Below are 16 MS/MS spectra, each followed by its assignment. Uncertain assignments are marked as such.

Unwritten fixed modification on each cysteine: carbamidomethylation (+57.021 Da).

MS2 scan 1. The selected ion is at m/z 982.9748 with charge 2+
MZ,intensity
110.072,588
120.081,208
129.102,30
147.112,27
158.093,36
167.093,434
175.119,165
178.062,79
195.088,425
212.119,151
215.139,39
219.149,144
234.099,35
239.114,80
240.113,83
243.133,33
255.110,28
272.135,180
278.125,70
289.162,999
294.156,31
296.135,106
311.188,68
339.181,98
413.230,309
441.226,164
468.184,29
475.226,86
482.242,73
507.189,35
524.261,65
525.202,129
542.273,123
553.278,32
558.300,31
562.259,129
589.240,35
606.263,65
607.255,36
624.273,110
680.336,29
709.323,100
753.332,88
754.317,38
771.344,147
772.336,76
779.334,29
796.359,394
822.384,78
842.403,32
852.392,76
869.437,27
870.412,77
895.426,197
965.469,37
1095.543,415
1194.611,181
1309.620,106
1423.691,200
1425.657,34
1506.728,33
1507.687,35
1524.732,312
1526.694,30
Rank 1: FVGHTNDVLSVSFSADNR
Confidence: almost certain
Mods: none
Explained intensity: 79%
Assigned peaks: y1 at 175.119 | y2 at 289.162 | y4 at 475.226 | y5 at 562.259 | y6 at 709.323 | y7 at 796.359 | y8 at 895.426 | y10 at 1095.543 | y11 at 1194.611 | y13 at 1423.691 | y14 at 1524.732 | b4 at 441.226 | b5 at 542.273 | b7 at 771.344 | b8 at 870.412 | y1-NH3 at 158.093 | y2-NH3 at 272.135 | y7-NH3 at 779.334 | y14-H2O at 1506.728 | b5-H2O at 524.261 | b7-H2O at 753.332 | b7-NH3 at 754.317 | a2 at 219.149 | a4 at 413.230 | int. GH-CO at 167.093 | int. GH at 195.088 | int. HT at 239.114 | int. GHT-H2O at 278.125 | int. VGH at 294.156 | int. GHT at 296.135 | int. HTND at 468.184 | immonium H at 110.072 | immonium F at 120.081

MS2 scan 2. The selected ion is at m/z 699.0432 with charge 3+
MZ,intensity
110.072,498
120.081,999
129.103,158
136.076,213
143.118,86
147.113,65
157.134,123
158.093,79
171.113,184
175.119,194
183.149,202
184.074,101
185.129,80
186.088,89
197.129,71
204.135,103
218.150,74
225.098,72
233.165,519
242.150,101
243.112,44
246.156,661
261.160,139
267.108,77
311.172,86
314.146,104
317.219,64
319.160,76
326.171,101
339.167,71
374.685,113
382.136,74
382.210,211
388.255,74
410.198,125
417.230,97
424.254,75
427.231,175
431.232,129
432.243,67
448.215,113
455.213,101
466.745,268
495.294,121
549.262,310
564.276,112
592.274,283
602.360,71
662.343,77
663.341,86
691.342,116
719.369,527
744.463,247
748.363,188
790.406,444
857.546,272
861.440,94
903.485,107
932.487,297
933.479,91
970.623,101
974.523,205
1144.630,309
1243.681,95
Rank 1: LFPIDEHVGIAIAGLTSDAR
Confidence: almost certain
Mods: none
Explained intensity: 59%
Assigned peaks: y1 at 175.119 | y2 at 246.156 | y4 at 448.215 | y5 at 549.262 | y6 at 662.343 | y7 at 719.369 | y8 at 790.406 | y9 at 903.485 | y10 at 974.523 | y12 at 1144.630 | b2 at 261.160 | y1-NH3 at 158.093 | b8-H2O at 933.479 | a2 at 233.165 | int. GI-CO at 143.118 | int. IA-CO at 157.134 | int. GI at 171.113 | int. IA at 185.129 | int. GIA at 242.150 | int. EH at 267.108 | int. PID at 326.171 | int. DEH at 382.136 | int. PIDE at 455.213 | int. PIDEH at 592.274 | int. PIDEHV at 691.342 | immonium H at 110.072 | immonium F at 120.081

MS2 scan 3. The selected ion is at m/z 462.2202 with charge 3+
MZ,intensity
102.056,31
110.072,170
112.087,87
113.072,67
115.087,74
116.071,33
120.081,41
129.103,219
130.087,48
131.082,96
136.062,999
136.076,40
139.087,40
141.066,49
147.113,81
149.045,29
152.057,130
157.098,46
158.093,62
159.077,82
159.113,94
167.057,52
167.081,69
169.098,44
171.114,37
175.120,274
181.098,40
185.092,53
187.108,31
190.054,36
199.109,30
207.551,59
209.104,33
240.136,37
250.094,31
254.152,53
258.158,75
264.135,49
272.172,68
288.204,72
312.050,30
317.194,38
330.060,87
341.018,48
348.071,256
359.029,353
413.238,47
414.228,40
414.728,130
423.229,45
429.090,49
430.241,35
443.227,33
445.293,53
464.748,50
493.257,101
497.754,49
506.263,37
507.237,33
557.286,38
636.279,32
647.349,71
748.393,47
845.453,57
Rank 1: ASVTT(+79.97)PTSDAARK
Confidence: highly likely
Mods: phosphorylation on T5
Explained intensity: 20%
Assigned peaks: y1 at 147.113 | y4 at 445.293 | y6 at 647.349 | y7 at 748.393 | y8 at 845.453 | y8²⁺ at 423.229 | b2 at 159.077 | y1-H2O at 129.103 | y1-NH3 at 130.087 | y8-H2O²⁺ at 414.228 | y9-H3PO4²⁺ at 464.748 | b2-H2O at 141.066 | b3-H2O at 240.136 | a2 at 131.082 | immonium R-NH3 at 112.087

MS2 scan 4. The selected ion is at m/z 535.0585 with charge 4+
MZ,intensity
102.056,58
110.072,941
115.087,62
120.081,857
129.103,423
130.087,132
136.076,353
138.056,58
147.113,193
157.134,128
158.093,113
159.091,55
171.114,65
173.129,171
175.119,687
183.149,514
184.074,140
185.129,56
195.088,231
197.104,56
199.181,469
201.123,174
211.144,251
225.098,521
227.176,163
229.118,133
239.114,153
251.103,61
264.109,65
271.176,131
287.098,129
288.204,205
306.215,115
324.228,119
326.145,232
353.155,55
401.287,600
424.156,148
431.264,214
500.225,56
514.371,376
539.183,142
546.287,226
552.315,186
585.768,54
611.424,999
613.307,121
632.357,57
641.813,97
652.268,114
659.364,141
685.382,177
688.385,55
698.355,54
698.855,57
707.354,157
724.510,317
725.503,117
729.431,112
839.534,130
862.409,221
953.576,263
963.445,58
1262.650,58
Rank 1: ILSHTPLIDGHNDLPILLR
Confidence: almost certain
Mods: none
Explained intensity: 64%
Assigned peaks: y1 at 175.119 | y2 at 288.204 | y3 at 401.287 | y4 at 514.371 | y5 at 611.424 | y5²⁺ at 306.215 | y6 at 724.510 | y7 at 839.534 | y8 at 953.576 | y12²⁺ at 688.385 | b2 at 227.176 | b5 at 552.315 | b13²⁺ at 707.354 | y1-NH3 at 158.093 | y2-NH3 at 271.176 | b13-H2O²⁺ at 698.355 | a2 at 199.181 | int. LS-CO at 173.129 | int. PL-CO at 183.149 | int. GH at 195.088 | int. SH-CO at 197.104 | int. LS at 201.123 | int. PL at 211.144 | int. SH at 225.098 | int. ID at 229.118 | int. HT at 239.114 | int. PLI at 324.228 | int. SHT at 326.145 | int. DGHN at 424.156 | immonium H at 110.072 | b13-H2O²⁺ 13C at 698.855

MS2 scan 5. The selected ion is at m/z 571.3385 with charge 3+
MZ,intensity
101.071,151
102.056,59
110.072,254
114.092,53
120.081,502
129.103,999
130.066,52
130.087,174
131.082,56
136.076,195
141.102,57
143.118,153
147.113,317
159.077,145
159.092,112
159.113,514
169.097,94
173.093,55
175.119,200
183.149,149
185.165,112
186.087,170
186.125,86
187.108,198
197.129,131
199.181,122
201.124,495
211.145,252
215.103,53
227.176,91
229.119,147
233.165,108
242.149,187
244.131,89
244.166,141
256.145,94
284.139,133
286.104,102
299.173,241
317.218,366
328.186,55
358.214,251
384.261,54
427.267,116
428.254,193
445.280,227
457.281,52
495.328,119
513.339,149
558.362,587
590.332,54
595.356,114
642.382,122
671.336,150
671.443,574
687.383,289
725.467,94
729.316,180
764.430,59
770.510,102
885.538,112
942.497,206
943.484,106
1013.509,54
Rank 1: TGIKIEGQDVILQGIK
Confidence: almost certain
Mods: none
Explained intensity: 49%
Assigned peaks: y1 at 147.113 | y3 at 317.218 | y3²⁺ at 159.113 | y4 at 445.280 | y5 at 558.362 | y6 at 671.443 | y7 at 770.510 | y8 at 885.538 | b2 at 159.077 | b5 at 513.339 | b6 at 642.382 | b9 at 942.497 | y1-H2O at 129.103 | y1-NH3 at 130.087 | y4-H2O at 427.267 | y4-NH3 at 428.254 | b5-H2O at 495.328 | a2 at 131.082 | a3 at 244.166 | int. LQG at 299.173 | int. DVI at 328.186 | immonium Q at 101.071 | immonium E at 102.056

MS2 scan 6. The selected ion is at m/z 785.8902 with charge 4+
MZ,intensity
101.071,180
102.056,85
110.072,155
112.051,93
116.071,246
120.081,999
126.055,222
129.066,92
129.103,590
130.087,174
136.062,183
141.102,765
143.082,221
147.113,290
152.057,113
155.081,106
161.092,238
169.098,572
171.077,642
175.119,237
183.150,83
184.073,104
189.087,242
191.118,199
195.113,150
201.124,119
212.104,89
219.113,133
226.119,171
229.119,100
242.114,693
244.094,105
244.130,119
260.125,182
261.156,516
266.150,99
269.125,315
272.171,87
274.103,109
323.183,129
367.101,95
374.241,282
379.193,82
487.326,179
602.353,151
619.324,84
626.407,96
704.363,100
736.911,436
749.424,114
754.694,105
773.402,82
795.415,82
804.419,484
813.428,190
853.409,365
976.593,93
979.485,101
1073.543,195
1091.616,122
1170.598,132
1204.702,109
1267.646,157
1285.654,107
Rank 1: APPPPPLQQVSAHDPRSPSLAS(+79.97)GPGPSPYR
Confidence: about even
Other contenders: APPPPPLQQVSAHDPRSPS(+79.97)LASGPGPSPYR (less likely); APPPPPLQQVSAHDPRS(+79.97)PSLASGPGPSPYR (less likely)
Positional isomers that this scan does not fully resolve.
Assigned peaks for the leading candidate: y1 at 175.119 | y5 at 619.324 | y7 at 773.402 | y16²⁺ at 853.409 | b2 at 169.098 | b3 at 266.150 | y12-H3PO4 at 1170.598 | y13-H3PO4 at 1267.646 | y16-H3PO4²⁺ at 804.419 | a2 at 141.102 | int. GPG at 212.104 | int. GPS at 242.114 | immonium Q at 101.071 | immonium H at 110.072

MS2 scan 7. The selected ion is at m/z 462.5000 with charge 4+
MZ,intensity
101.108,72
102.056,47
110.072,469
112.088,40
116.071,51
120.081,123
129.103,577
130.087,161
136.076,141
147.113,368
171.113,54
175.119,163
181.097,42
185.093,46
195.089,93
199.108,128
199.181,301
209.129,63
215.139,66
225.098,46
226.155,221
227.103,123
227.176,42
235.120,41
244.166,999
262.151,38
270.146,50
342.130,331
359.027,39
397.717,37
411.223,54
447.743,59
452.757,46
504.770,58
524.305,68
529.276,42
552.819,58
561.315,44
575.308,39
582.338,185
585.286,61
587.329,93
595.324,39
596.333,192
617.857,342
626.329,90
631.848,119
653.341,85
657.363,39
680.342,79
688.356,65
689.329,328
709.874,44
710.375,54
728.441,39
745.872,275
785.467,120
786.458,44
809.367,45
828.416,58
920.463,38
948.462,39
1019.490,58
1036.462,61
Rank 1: LIANRPRPEGSAPEDPK
Confidence: highly likely
Mods: none
Explained intensity: 47%
Assigned peaks: y1 at 147.113 | y2 at 244.166 | y5 at 585.286 | b2 at 227.176 | b9²⁺ at 524.305 | b10²⁺ at 552.819 | b11²⁺ at 596.333 | b12²⁺ at 631.848 | y1-H2O at 129.103 | y1-NH3 at 130.087 | y2-H2O at 226.155 | b11-H2O²⁺ at 587.329 | a2 at 199.181 | int. PED at 342.130 | immonium K at 101.108 | immonium E at 102.056 | immonium R-NH3 at 112.088

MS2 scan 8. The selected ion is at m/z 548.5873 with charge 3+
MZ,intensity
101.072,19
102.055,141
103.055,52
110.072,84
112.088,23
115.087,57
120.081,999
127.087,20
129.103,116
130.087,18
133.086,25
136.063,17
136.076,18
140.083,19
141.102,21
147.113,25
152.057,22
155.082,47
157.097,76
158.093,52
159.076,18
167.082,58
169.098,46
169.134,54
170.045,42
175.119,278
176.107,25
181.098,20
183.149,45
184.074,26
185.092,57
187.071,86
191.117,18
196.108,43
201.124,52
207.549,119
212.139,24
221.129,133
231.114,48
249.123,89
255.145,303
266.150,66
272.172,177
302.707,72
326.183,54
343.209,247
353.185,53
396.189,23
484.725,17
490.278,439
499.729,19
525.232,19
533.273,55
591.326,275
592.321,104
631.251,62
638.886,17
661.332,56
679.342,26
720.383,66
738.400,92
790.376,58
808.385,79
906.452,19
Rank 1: SPVS(+79.97)PTAGEFTFAPR
Confidence: about even
Other contenders: S(+79.97)PVSPTAGEFTFAPR (about even)
Positional isomers that this scan does not fully resolve.
Assigned peaks for the leading candidate: y1 at 175.119 | y2 at 272.172 | y3 at 343.209 | y4 at 490.278 | y5 at 591.326 | y6 at 738.400 | b2 at 185.092 | y1-NH3 at 158.093 | y2-NH3 at 255.145 | y3-NH3 at 326.183 | y6-H2O at 720.383 | y8-H2O at 906.452 | b2-H2O at 167.082 | b3-H2O at 266.150 | b4-H3PO4 at 353.185 | b6-H2O at 631.251 | b8-H3PO4 at 679.342 | b9-H3PO4 at 808.385 | a2 at 157.097 | int. AP-CO at 141.102 | int. GE-CO at 159.076 | int. AP at 169.098 | int. GE at 187.071 | int. FT-CO at 221.129 | int. FT-H2O at 231.114 | int. FT at 249.123 | int. FTF at 396.189 | int. EFTF at 525.232 | immonium E at 102.055 | immonium R-NH3 at 112.088 | immonium F at 120.081

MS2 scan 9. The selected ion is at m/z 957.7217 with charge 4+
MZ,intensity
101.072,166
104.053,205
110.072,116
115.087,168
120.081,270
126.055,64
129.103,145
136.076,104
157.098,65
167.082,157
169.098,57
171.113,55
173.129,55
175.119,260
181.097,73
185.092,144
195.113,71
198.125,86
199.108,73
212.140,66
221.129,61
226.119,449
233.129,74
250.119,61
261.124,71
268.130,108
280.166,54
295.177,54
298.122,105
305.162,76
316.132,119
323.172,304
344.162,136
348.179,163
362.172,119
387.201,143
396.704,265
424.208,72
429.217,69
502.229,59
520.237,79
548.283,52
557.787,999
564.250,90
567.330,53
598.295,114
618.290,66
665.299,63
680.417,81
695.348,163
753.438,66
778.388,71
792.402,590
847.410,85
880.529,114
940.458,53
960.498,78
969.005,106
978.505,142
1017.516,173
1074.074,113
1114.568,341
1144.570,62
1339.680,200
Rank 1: KAS(+79.97)VAQISLPSMLPTSFSPYTMAPQPPQPPPNPDR
Confidence: highly likely
Mods: phosphorylation on S3
Explained intensity: 83%
Assigned peaks: y1 at 175.119 | y3 at 387.201 | y5 at 598.295 | y6 at 695.348 | y6²⁺ at 348.179 | y7 at 792.402 | y7²⁺ at 396.704 | y9 at 1017.516 | y10 at 1114.568 | y10²⁺ at 557.787 | y12 at 1339.680 | b6 at 665.299 | b7 at 778.388 | b9 at 978.505 | b6-H3PO4 at 567.330 | b7-H3PO4 at 680.417 | b8-H2O at 847.410 | b8-H2O²⁺ at 424.208 | b9-H3PO4 at 880.529 | b9-H2O at 960.498 | b11-H2O at 1144.570 | int. PS-CO at 157.098 | int. PS-H2O at 167.082 | int. AP at 169.098 | int. VA at 171.113 | int. PT-H2O at 181.097 | int. PS at 185.092 | int. PP at 195.113 | int. PQ-CO at 198.125 | int. PT at 199.108 | int. PQ at 226.119 | int. PY-CO at 233.129 | int. PY at 261.124 | int. PSM-H2O at 298.122 | int. PSM at 316.132 | int. PQP at 323.172 | int. PYT-H2O at 344.162 | int. PYT at 362.172 | int. LPSM at 429.217 | int. PQPPQ at 548.283 | int. PYTMA at 564.250 | int. PPPNPD at 618.290 | immonium Q at 101.072 | immonium M at 104.053 | immonium F at 120.081 | immonium Y at 136.076

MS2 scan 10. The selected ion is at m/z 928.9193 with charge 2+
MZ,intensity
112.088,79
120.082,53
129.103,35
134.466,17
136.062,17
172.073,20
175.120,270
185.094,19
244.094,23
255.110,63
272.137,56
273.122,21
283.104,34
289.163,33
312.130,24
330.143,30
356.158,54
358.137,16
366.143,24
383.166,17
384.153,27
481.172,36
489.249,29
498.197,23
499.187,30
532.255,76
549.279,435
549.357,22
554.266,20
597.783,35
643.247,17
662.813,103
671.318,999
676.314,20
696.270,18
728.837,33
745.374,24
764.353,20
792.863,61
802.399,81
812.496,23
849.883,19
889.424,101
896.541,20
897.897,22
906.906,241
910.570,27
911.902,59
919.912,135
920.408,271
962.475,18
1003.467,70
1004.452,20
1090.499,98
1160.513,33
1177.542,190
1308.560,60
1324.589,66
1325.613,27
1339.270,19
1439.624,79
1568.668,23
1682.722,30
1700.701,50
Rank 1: TGNGADFSSNSGGRPYNR
Confidence: almost certain
Mods: none
Explained intensity: 81%
Assigned peaks: y1 at 175.120 | y2 at 289.163 | y4 at 549.279 | y10²⁺ at 554.266 | y11²⁺ at 597.783 | y12²⁺ at 671.318 | y13²⁺ at 728.837 | y14²⁺ at 764.353 | y15²⁺ at 792.863 | y16²⁺ at 849.883 | b3 at 273.122 | b4 at 330.143 | b14 at 1308.560 | b16 at 1568.668 | b17 at 1682.722 | y2-NH3 at 272.137 | y4-NH3 at 532.255 | y6-NH3 at 745.374 | y7-NH3 at 802.399 | y8-NH3 at 889.424 | y9-NH3 at 1003.467 | y10-NH3 at 1090.499 | y11-NH3 at 1177.542 | y12-NH3 at 1324.589 | y12-NH3²⁺ at 662.813 | y13-NH3 at 1439.624 | b3-H2O at 255.110 | b4-H2O at 312.130 | b5-H2O at 383.166 | b5-NH3 at 384.153 | b6-H2O at 498.197 | b6-NH3 at 499.187 | precursor-H2O²⁺ at 919.912 | precursor-NH3²⁺ at 920.408 | int. GN at 172.073 | int. GAD at 244.094 | int. NGAD at 358.137 | immonium R-NH3 at 112.088 | immonium F at 120.082

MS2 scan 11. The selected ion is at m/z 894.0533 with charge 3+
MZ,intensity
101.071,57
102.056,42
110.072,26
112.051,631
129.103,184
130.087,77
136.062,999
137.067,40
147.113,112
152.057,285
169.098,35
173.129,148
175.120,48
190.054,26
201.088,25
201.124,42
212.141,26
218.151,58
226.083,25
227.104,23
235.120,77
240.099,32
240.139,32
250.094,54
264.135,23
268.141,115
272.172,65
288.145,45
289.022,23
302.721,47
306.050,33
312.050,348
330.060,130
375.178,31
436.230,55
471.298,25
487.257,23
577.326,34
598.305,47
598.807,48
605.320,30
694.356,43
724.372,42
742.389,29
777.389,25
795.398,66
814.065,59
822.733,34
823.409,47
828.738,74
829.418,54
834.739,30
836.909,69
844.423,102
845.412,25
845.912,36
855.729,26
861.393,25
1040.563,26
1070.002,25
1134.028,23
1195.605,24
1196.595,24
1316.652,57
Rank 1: (-17.03)-QRPAPTS(+79.97)DDS(+79.97)EAEIAARPNANQAK
Confidence: about even
Other contenders: (-17.03)-QRPAPT(+79.97)S(+79.97)DDSEAEIAARPNANQAK (less likely); (-17.03)-QRPAPT(+79.97)SDDS(+79.97)EAEIAARPNANQAK (less likely)
Positional isomers that this scan does not fully resolve.
Assigned peaks for the leading candidate: y1 at 147.113 | y2 at 218.151 | y7 at 742.389 | y10 at 1040.563 | y11²⁺ at 577.326 | b2 at 268.141 | b4 at 436.230 | y1-H2O at 129.103 | y1-NH3 at 130.087 | y2-NH3 at 201.124 | precursor-H3PO4³⁺ at 861.393 | immonium Q at 101.071 | immonium E at 102.056

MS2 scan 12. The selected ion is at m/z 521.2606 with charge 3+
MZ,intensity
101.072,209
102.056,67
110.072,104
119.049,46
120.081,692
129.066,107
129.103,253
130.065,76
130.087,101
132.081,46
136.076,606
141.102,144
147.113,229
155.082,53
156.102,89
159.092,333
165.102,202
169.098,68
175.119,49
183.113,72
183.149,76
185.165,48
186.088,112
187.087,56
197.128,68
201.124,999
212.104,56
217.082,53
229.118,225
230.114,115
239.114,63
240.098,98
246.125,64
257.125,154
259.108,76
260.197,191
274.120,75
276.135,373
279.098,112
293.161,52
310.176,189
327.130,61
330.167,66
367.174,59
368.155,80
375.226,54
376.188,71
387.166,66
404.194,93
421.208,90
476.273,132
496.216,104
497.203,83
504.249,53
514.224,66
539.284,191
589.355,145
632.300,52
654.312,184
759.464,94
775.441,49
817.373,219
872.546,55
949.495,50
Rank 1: QAGQEVSSWLTDLK
Confidence: highly likely
Mods: none
Explained intensity: 29%
Assigned peaks: y1 at 147.113 | y2 at 260.197 | y3 at 375.226 | y4 at 476.273 | y5 at 589.355 | y6 at 775.441 | y8 at 949.495 | b3 at 257.125 | b5 at 514.224 | y1-H2O at 129.103 | y1-NH3 at 130.087 | b3-H2O at 239.114 | b3-NH3 at 240.098 | b4-H2O at 367.174 | b4-NH3 at 368.155 | b5-H2O at 496.216 | b5-NH3 at 497.203 | a1 at 101.072 | int. LTD at 330.167 | immonium E at 102.056 | immonium W at 159.092

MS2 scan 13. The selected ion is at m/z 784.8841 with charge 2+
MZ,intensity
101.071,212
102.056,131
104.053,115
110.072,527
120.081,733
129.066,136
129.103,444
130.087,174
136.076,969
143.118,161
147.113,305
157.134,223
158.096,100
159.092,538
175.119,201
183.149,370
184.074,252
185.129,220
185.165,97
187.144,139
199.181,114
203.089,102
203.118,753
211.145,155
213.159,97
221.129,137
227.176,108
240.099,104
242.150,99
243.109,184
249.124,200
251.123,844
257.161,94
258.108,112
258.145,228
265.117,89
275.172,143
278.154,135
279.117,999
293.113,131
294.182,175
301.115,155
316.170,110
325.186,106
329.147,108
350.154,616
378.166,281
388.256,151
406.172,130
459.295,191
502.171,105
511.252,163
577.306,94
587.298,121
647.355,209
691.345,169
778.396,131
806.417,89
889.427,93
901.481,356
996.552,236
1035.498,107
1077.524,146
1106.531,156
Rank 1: FMAIAEQMGMALQK
Confidence: almost certain
Mods: none
Explained intensity: 42%
Assigned peaks: y1 at 147.113 | y2 at 275.172 | y3 at 388.256 | y4 at 459.295 | y6 at 647.355 | y7 at 778.396 | y9 at 1035.498 | y10 at 1106.531 | b2 at 279.117 | b3 at 350.154 | y1-H2O at 129.103 | y1-NH3 at 130.087 | y2-H2O at 257.161 | y2-NH3 at 258.145 | y8-NH3 at 889.427 | a2 at 251.123 | int. MAI at 316.170 | int. AEQ at 329.147 | immonium Q at 101.071 | immonium E at 102.056 | immonium M at 104.053 | immonium F at 120.081

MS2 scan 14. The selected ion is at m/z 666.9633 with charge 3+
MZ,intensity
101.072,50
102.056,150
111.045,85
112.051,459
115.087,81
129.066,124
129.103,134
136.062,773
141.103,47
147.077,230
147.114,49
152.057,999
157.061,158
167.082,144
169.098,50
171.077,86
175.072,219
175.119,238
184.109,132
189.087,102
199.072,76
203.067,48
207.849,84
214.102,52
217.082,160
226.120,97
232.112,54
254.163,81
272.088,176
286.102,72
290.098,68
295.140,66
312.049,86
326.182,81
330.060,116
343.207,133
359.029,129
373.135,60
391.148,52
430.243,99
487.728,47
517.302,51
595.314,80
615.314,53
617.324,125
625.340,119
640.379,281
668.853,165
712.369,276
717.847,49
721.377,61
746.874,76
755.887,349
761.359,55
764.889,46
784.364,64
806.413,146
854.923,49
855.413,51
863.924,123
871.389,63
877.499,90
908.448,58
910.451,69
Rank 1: SSDTSSSSERPAS(+79.97)PLSPAR
Confidence: almost certain
Mods: phosphorylation on S13
Explained intensity: 40%
Assigned peaks: y1 at 175.119 | y3 at 343.207 | y4 at 430.243 | y6 at 640.379 | y13²⁺ at 717.847 | y14²⁺ at 761.359 | y16²⁺ at 855.413 | b2 at 175.072 | b3 at 290.098 | b4 at 391.148 | y3-NH3 at 326.182 | y9-H3PO4 at 877.499 | y10-H3PO4²⁺ at 517.302 | y12-H3PO4²⁺ at 625.340 | y13-H3PO4²⁺ at 668.853 | y14-H3PO4²⁺ at 712.369 | y15-H3PO4²⁺ at 755.887 | y16-H3PO4²⁺ at 806.413 | y17-H3PO4²⁺ at 863.924 | b2-H2O at 157.061 | b3-H2O at 272.088 | b4-H2O at 373.135 | a2 at 147.077 | immonium E at 102.056

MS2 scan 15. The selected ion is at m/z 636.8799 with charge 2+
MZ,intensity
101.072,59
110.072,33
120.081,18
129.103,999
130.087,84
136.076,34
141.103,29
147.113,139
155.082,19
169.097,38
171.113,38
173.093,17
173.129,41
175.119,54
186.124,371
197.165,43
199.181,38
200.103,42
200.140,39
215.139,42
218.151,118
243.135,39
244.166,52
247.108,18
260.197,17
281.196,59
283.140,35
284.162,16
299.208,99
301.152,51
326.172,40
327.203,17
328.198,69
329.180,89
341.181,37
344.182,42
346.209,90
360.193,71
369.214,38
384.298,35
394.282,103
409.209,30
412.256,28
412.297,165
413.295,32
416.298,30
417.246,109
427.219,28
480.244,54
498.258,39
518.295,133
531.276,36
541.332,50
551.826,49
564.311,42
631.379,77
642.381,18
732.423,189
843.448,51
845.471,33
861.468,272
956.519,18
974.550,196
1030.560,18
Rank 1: LGKLETLTAQAK
Confidence: almost certain
Mods: none
Explained intensity: 80%
Assigned peaks: y1 at 147.113 | y2 at 218.151 | y3 at 346.209 | y4 at 417.246 | y5 at 518.295 | y6 at 631.379 | y7 at 732.423 | y8 at 861.468 | y9 at 974.550 | y10²⁺ at 551.826 | b2 at 171.113 | b3 at 299.208 | b4 at 412.297 | b5 at 541.332 | b6 at 642.381 | y1-H2O at 129.103 | y1-NH3 at 130.087 | y2-H2O at 200.140 | y3-H2O at 328.198 | y3-NH3 at 329.180 | y8-H2O at 843.448 | b3-H2O at 281.196 | b4-H2O at 394.282 | a4 at 384.298 | int. TA-H2O at 155.082 | int. TA at 173.093 | int. GK at 186.124 | int. AQ at 200.103 | int. TL at 215.139 | int. LE at 243.135 | int. TAQ-H2O at 283.140 | int. TAQ at 301.152 | int. LET-H2O at 326.172 | int. LET at 344.182 | immonium Q at 101.072

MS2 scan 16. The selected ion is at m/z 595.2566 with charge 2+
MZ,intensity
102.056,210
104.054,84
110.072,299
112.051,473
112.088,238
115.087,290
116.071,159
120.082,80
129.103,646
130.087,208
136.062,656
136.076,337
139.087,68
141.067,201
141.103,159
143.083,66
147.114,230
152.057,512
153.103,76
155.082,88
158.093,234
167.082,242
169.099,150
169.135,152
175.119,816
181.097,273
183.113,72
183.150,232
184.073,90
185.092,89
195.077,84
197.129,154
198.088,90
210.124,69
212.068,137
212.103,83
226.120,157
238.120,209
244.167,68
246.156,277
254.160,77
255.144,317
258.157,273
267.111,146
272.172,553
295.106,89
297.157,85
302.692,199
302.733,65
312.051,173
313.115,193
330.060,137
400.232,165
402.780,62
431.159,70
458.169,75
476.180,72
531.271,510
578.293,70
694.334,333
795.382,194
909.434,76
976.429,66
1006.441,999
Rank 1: LS(+79.97)NTYMQPR
Confidence: almost certain
Mods: phosphorylation on S2
Explained intensity: 29%
Assigned peaks: y1 at 175.119 | y2 at 272.172 | y3 at 400.232 | y4 at 531.271 | y5 at 694.334 | y6 at 795.382 | y1-NH3 at 158.093 | y2-H2O at 254.160 | y2-NH3 at 255.144 | b2-H3PO4 at 183.113 | b3-H3PO4 at 297.157 | immonium M at 104.054 | immonium R-NH3 at 112.088 | immonium Y at 136.076

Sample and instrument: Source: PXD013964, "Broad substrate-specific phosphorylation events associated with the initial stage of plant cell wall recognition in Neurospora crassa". The specimen is from Neurospora crassa. The proteins were cleaved with trypsin. Note that the instrument was Q Exactive.